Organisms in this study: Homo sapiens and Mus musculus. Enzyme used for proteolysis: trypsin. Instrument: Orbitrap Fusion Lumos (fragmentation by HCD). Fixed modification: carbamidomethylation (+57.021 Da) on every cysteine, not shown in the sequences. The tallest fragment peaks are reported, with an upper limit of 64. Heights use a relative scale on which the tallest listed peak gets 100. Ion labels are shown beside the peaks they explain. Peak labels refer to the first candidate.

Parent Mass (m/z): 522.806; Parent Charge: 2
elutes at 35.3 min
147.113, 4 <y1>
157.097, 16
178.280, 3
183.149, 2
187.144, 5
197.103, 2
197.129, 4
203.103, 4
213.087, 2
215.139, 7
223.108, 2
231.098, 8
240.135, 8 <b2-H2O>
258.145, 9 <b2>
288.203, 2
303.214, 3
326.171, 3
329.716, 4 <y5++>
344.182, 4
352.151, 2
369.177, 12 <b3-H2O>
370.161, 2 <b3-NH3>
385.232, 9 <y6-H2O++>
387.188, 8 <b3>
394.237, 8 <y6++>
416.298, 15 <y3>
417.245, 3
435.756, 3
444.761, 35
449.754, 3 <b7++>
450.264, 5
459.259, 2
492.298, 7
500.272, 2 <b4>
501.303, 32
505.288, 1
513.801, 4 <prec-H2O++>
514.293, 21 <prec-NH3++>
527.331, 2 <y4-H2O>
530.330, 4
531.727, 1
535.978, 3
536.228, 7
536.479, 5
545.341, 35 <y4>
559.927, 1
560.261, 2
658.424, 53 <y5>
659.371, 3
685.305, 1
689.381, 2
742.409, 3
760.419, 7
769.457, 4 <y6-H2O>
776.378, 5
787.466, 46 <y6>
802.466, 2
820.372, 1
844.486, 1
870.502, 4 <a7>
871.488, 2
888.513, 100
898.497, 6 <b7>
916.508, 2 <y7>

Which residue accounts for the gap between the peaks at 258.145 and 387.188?
Taking the difference yields 129.043, in agreement with glutamate (E), residue mass 129.043.

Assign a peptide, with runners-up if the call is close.
- KEELERLK | 98%

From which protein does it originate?
Nucleolar MIF4G domain-containing protein 1 (NOM1, Q5C9Z4, Homo sapiens), residues 355 to 362 (other genes whose proteins hold it: 2).

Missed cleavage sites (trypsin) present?
Missed cleavage count: 2; located after K1 and R6.